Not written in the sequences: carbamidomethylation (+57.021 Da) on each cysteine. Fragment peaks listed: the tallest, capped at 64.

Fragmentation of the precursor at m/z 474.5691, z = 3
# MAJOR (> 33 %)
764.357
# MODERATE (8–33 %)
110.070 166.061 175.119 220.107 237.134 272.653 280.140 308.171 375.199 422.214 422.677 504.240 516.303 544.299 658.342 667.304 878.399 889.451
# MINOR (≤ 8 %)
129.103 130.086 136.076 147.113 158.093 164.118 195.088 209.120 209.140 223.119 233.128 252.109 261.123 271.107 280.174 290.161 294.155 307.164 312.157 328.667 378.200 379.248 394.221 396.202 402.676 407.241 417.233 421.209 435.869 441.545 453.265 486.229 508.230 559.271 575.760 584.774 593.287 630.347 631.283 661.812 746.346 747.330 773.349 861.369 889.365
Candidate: VHGLHNPYEAER [confident]
Modifications: none
Calculated mass: 1420.6848 Da
Mass error: +0.5 ppm
Explained intensity: 76%
Backbone bonds with an ion: 10 of 11
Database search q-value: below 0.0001
Protein: Multicopper oxidase (SMACR_03042, A0A8S8ZTW7)
Peptide ends: one end was not made by the enzyme
Fragment annotation: 110.070: imm. H | 136.076: imm. Y | 158.093: y1-NH3 | 175.119: y1 | 195.088: int. HG | 209.140: a2 | 233.128: int. PY-CO | 237.134: b2 | 252.109: int. HN | 261.123: int. PY | 272.653: b5 2+ | 294.155: b3 | 308.171: int. HGL | 375.199: y3 | 378.200: b7 2+ | 379.248: a4 | 407.241: b4 | 422.214: int. GLHN | 441.545: y11 3+ | 486.229: y4-H2O | 504.240: y4 | 508.230: y8 2+ | 516.303: a5 | 544.299: b5 | 584.774: y10-NH3 2+ | 593.287: y10 2+ | 630.347: a6 | 658.342: b6 | 661.812: y11 2+ | 667.304: y5 | 746.346: y6-H2O | 747.330: y6-NH3 | 764.357: y6 | 861.369: y7-NH3 | 878.399: y7

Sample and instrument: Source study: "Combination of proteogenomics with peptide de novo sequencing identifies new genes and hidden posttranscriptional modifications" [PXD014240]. Sample organism: Sordaria macrospora. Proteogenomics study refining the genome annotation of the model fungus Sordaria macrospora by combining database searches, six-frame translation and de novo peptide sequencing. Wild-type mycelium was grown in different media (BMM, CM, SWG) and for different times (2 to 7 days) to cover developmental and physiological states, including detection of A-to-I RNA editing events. Protein digestion was performed with trypsin.